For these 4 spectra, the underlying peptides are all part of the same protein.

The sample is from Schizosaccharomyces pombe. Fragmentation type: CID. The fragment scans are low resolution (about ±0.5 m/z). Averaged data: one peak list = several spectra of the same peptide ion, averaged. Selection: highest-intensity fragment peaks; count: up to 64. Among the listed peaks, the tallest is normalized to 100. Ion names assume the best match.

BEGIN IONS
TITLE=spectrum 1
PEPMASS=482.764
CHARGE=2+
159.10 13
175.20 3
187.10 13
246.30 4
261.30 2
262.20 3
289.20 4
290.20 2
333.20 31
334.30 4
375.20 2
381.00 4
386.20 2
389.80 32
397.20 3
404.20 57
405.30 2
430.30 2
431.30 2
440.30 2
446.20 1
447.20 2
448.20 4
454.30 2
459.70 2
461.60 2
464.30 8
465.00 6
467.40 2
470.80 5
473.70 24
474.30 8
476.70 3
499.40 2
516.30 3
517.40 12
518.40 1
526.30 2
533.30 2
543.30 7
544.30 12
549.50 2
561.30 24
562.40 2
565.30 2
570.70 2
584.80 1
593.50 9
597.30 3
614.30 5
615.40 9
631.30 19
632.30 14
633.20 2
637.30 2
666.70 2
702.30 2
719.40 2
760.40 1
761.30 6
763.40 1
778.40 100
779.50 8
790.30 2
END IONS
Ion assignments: 159.10 = a2, 175.20 = y1, 187.10 = b2, 333.20 = y3, 389.80 = y7^2, 404.20 = y4, 405.30 = y4 iso1, 448.20 = b4, 473.70 = precursor-18^2, 517.40 = y5, 518.40 = y5 iso1, 543.30 = b5-18, 544.30 = b5-17, 561.30 = b5, 562.40 = b5 iso1, 615.40 = b6-17, 631.30 = y6, 702.30 = b7-17, 719.40 = b7, 761.30 = y7-17, 778.40 = y7, 779.50 = y7 iso1, 790.30 = b8
Shortlist: {"SVFNLASAR": "firm"}

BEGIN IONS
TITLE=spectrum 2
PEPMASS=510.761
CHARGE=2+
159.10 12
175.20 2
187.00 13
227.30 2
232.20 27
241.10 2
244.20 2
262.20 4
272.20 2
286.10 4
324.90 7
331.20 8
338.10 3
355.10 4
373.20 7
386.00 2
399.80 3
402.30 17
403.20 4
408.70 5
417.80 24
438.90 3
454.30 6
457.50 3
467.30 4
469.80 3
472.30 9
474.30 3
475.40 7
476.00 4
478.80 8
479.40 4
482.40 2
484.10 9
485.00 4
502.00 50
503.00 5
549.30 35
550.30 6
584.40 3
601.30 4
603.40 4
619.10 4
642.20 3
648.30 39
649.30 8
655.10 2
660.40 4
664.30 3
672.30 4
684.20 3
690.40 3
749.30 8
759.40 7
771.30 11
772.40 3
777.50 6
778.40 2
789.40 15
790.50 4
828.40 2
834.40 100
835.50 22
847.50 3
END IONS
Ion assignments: 159.10 = a2, 175.20 = y1, 187.00 = b2, 232.20 = y2, 244.20 = b3, 331.20 = y3, 355.10 = b4-18, 373.20 = b4, 402.30 = y4, 403.20 = y4 iso1, 417.80 = y8^2, 454.30 = b5-18, 472.30 = b5, 502.00 = precursor-18^2, 549.30 = y5, 550.30 = y5 iso1, 601.30 = b6-18, 648.30 = y6, 649.30 = y6 iso1, 672.30 = b7-18, 690.40 = b7, 759.40 = y7-18, 771.30 = b8-18, 772.40 = b8-18 iso1, 777.50 = y7, 778.40 = y7 iso1, 789.40 = b8, 790.50 = b8 iso1, 828.40 = b9-18, 834.40 = y8, 835.50 = y8 iso1
Shortlist: {"SVGEVM(ox)AVGR": "firm"}

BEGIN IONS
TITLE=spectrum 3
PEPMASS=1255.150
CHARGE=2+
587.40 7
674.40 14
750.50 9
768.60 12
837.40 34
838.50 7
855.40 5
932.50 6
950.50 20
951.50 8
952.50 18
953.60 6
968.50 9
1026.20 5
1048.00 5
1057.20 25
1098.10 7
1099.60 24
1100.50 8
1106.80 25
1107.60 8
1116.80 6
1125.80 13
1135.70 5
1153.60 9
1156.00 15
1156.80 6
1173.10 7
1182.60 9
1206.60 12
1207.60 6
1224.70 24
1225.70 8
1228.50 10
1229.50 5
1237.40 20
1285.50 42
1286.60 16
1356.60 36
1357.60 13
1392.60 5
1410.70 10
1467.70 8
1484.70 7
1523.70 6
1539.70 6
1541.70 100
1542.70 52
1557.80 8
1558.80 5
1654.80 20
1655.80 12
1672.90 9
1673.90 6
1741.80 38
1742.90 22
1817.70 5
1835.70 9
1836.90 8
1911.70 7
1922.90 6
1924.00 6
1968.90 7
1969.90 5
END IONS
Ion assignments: 587.40 = y6, 674.40 = y7, 750.50 = b9-18, 768.60 = b9, 837.40 = y8, 838.50 = y8 iso1, 855.40 = b10, 950.50 = b11-18, 952.50 = y9, 953.60 = y9 iso1, 968.50 = b11, 1048.00 = y22-18^2, 1057.20 = y22^2, 1099.60 = y10, 1100.50 = y10 iso1, 1106.80 = y23^2, 1135.70 = b13-18, 1153.60 = b13, 1156.00 = y24^2, 1206.60 = b14-18, 1224.70 = b14, 1225.70 = b14 iso1, 1228.50 = y11, 1229.50 = y11 iso1, 1285.50 = y12, 1286.60 = y12 iso1, 1356.60 = y13, 1357.60 = y13 iso1, 1392.60 = b16-18, 1410.70 = b16, 1467.70 = y14-17, 1484.70 = y14, 1523.70 = y15-18, 1539.70 = b17-18, 1541.70 = y15, 1542.70 = y15 iso1, 1557.80 = b17, 1558.80 = b17 iso1, 1654.80 = y16, 1672.90 = b18, 1673.90 = b18 iso1, 1741.80 = y17, 1742.90 = y17 iso1, 1922.90 = b20, 1924.00 = b20 iso1, 1968.90 = y20, 1969.90 = y20 iso1
Shortlist: {"VVVVGSGGLSIGQAGEFDYSGAQAIK": "firm"}

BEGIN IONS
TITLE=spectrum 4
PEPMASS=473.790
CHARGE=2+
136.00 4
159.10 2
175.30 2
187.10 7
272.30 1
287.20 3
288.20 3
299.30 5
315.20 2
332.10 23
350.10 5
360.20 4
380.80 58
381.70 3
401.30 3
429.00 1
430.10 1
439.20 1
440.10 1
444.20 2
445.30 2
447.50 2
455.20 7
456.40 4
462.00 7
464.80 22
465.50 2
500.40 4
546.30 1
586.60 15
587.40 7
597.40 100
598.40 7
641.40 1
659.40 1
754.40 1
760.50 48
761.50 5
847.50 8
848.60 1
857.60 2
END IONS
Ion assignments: 136.00 = immonium Y, 159.10 = a2, 187.10 = b2, 288.20 = y2, 299.30 = y5^2, 332.10 = b3-18, 350.10 = b3, 380.80 = y6^2, 401.30 = y3, 464.80 = precursor-18^2, 500.40 = y4, 546.30 = b5, 597.40 = y5, 598.40 = y5 iso1, 641.40 = b6-18, 659.40 = b6, 754.40 = b7-18, 760.50 = y6, 761.50 = y6 iso1, 847.50 = y7, 848.60 = y7 iso1
Shortlist: {"VSYPVIIR": "firm"}

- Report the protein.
  Carbamoyl phosphate synthase arginine-specific large chain, mitochondrial (arg4, O94313).

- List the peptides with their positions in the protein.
  VVVVGSGGLSIGQAGEFDYSGAQAIK (89-114), VSYPVIIR (241-248), SVGEVMAVGR (455-464), SVFNLASAR (1086-1094).

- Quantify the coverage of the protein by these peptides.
  5%, that is 53 of 1160 residues.